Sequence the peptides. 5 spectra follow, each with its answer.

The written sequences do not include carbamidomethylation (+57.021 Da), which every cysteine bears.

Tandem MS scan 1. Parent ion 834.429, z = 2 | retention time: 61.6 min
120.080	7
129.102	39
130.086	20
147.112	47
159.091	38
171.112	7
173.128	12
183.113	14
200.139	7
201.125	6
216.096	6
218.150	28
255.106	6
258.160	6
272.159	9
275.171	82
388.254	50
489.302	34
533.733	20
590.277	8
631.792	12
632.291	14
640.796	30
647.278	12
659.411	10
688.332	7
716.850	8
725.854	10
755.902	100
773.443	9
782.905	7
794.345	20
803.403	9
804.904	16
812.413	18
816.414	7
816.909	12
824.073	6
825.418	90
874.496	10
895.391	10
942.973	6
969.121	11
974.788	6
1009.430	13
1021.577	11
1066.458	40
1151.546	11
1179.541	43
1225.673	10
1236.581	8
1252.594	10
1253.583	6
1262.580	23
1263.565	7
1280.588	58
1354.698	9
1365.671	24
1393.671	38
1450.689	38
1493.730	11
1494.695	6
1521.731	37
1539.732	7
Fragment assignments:
y1 +K 147.112
y2 +A 218.150
y3 +G 275.171
y4 +L 388.254
y5 +T 489.302
y7 +GL 659.411
y8 +N 773.443
y9 +T 874.496
y13 1354.698
y14 2+ +R 755.902
b5 647.278
b6 +F 794.345
b7 +T 895.391
b8 +N 1009.430
b9 +G 1066.458
b9 2+ 533.733
b10 +L 1179.541
b10 2+ 590.277
b11 +T 1280.588
b11 2+ 640.796
b12 +L 1393.671
b13 +G 1450.689
b13 2+ 725.854
b14 +A 1521.731
y1-H2O 129.102
y1-NH3 130.086
y2-H2O 200.139
y2-NH3 201.125
b11-H2O 1262.580
b11-NH3 1263.565
b11-H2O 2+ 631.792
b11-NH3 2+ 632.291
b12-H2O 2+ 688.332
b13-H2O 2+ 716.850
a10 1151.546
a11 1252.594
a12 1365.671
a14 1493.730
p-H2O 2+ 825.418
int GL 171.112
int TN 216.096
int GLT 272.159
Imm-F 120.080
Peptide matches:
* [+42.0106]-DREGFFTNGLTLGAK: fairly high, 90%
Modifications: acetylation on the N-terminus; Formula: C74H114N20O24; Share of listed intensity explained: 83%; Bonds covered: 12 of 14; Measured neutral mass: 1666.843 Da

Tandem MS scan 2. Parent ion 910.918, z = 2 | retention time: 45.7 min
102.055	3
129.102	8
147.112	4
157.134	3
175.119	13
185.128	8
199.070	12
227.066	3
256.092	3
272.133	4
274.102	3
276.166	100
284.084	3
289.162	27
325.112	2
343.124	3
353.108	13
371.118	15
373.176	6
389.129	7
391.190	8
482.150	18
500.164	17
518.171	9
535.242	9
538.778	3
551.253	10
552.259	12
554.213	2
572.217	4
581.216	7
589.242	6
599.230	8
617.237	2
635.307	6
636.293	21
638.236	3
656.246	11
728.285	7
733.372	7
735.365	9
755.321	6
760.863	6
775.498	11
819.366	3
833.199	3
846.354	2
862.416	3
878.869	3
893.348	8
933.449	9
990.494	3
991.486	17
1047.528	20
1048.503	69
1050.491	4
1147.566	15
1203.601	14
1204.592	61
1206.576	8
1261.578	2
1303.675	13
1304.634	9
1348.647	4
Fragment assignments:
y1 +R 175.119
y2 +T 276.166
y3 +N[+0.9840] 391.190
y5 +GS 535.242
y6 +T 636.293
y7 +V 735.365
y10 +GAQ 991.486
y11 +G 1048.503
y12 +V 1147.566
y13 +G 1204.592
y14 +V 1303.675
b4 389.129
b5 +E 518.171
b6 +V 617.237
y3-H2O 373.176
b2-H2O 227.066
b3-H2O 284.084
b4-H2O 371.118
b5-H2O 500.164
b6-H2O 599.230
b7-H2O 656.246
b8-H2O 755.321
a1 102.055
a3 274.102
a6 589.242
Peptide matches:
* EDGSEVGVGGAQVTGSN[+0.9840]TR: high, 99%
Modifications: deamidation on N17; Formula: C71H117N23O33; Share of listed intensity explained: 61%; Bonds covered: 12 of 18; Measured neutral mass: 1819.821 Da

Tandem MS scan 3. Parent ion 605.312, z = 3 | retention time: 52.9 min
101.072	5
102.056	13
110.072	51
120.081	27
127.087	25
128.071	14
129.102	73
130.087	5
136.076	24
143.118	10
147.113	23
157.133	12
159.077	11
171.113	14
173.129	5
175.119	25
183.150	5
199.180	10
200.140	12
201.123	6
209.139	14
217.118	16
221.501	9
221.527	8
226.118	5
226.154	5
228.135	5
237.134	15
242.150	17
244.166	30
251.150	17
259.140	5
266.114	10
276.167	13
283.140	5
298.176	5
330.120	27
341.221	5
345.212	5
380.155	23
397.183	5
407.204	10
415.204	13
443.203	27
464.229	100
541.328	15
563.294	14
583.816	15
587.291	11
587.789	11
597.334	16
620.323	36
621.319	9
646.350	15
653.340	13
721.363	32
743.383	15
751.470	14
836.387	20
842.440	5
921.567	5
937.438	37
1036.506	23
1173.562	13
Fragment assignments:
y1 +R 175.119
y2 +T 276.167
y3 +M 407.204
y4 +G 464.229
y5 +V 563.294
y6 +G 620.323
y7 +T 721.363
y8 +D 836.387
y9 +T 937.438
y10 +V 1036.506
y11 +H 1173.562
y11 2+ 587.291
y2-NH3 259.140
b2-H2O 283.140
b3-H2O 397.183
Imm-E 102.056
Imm-H 110.072
y11 2+ M+1 587.789
Peptide matches:
* [+43.0058]-EKNLLHVTDTGVGMTR: fairly high, 90%
* EK[+43.0058]NLLHVTDTGVGMTR: very low, 10%
The fragments leave the site open.
Modifications: carbamylation on the N-terminus; Formula: C75H128N24O26S; Share of listed intensity explained: 39%; Bonds covered: 11 of 15; Measured neutral mass: 1812.914 Da

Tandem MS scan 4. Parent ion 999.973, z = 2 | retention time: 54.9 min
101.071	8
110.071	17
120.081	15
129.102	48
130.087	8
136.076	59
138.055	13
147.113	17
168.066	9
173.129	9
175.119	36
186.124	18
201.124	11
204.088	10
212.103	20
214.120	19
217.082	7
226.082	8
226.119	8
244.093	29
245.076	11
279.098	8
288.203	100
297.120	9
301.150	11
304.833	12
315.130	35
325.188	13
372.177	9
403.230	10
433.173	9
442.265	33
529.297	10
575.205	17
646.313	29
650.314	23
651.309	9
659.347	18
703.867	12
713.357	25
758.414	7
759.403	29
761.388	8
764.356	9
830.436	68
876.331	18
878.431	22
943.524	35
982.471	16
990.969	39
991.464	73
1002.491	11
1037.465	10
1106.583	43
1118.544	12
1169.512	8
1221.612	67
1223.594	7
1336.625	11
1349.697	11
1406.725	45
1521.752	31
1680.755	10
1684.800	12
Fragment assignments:
y1 +R 175.119
y2 +L 288.203
y3 +D 403.230
y5 +NE 646.313
y6 +L 759.403
y7 +A 830.436
y8 +I 943.524
y9 +Y 1106.583
y10 +D 1221.612
y11 +K 1349.697
y12 +G 1406.725
y12 2+ 703.867
y13 +D 1521.752
y13 2+ 761.388
y15 2+ +AY 878.431
b2 +QD 244.093
b3 +A 315.130
b10 1169.512
b2-H2O 226.082
b3-H2O 297.120
b5-H2O 575.205
b8-NH3 876.331
a1 101.071
p-H2O 2+ 990.969
p-NH3 2+ 991.464
int GK 186.124
int ED-CO 217.082
int ED 245.076
int YD 279.098
int DGK 301.150
Imm-Y 136.076
Peptide matches:
* QDAYDGKDYIALNEDLR: high, 99%
Modifications: none; Formula: C86H131N23O32; Share of listed intensity explained: 66%; Bonds covered: 14 of 16; Measured neutral mass: 1997.931 Da

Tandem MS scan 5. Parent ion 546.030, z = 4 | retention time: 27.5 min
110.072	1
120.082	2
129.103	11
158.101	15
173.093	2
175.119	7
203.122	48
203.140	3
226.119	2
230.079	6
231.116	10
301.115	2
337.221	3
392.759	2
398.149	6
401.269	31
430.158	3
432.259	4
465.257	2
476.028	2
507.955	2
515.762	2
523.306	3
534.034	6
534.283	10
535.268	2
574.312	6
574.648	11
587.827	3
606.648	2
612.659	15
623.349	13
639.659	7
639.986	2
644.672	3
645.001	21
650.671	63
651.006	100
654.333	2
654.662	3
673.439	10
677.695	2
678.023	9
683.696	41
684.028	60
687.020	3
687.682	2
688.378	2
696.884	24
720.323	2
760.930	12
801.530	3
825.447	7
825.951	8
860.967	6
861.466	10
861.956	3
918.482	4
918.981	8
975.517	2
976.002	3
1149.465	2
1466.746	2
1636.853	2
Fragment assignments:
y1 +R 175.119
y3 +KE 432.259
y5 +KL 673.439
y5 2+ 337.221
y6 +K 801.530
y6 2+ 401.269
y8 2+ +ED 523.306
y9 2+ +E 587.827
y10 2+ +A 623.349
y11 2+ +F 696.884
y12 2+ +K 760.930
y13 2+ +E 825.447
y14 2+ +A 860.967
y14 3+ 574.312
y15 2+ +D 918.482
y15 3+ 612.659
y16 2+ +N 975.517
y16 3+ 650.671
y17 3+ +V 683.696
b2 +MV 231.116
y6-NH3 2+ 392.759
a2 203.122
int ND 230.079
int NDA 301.115
int NDAE 430.158
Imm-F 120.082
y14 3+ M+1 574.648
y16 3+ M+1 651.006
y17 3+ M+1 684.028
y13 2+ M+1 825.951
y14 2+ M+1 861.466
y15 2+ M+1 918.981
Peptide matches:
* MVNDAEKFAEEDKKLKER with an M+1 precursor: fairly high, 90%
Modifications: none; Formula: C93H154N26O32S; Share of listed intensity explained: 79%; Bonds covered: 14 of 17; Measured neutral mass: 2180.091 Da (M+1 peak)

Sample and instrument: Biological source: Homo sapiens. For digestion, trypsin was used. The fragments were produced by HCD.